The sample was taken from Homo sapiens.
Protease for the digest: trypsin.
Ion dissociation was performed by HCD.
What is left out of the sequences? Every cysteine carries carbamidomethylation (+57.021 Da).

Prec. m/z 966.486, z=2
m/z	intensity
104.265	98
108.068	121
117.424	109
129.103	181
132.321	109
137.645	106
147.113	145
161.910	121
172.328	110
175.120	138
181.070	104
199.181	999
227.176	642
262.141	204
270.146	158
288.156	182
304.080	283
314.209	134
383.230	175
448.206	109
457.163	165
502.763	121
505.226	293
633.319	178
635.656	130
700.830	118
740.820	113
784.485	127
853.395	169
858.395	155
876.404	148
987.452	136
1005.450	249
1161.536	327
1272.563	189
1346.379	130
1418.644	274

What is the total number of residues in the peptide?
The peptide has 17 residues.

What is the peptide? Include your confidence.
{"IISSIEQK(fo)EENKGGEDK": "probable"}

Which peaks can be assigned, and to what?
129.103  y1-H2O
147.113  y1
199.181  a2
227.176  b2
262.141  y2
270.146  int. ISS-H2O
288.156  int. ISS
314.209  b3
383.230  b4-H2O
448.206  y4
505.226  y5
633.319  y6
700.830  y12-H2O^2+
853.395  y15^2+
858.395  y8-H2O
876.404  y8
987.452  y9-H2O
1005.450  y9
1161.536  y10
1272.563  y11-NH3
1418.644  y12

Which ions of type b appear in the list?
b2 and b3.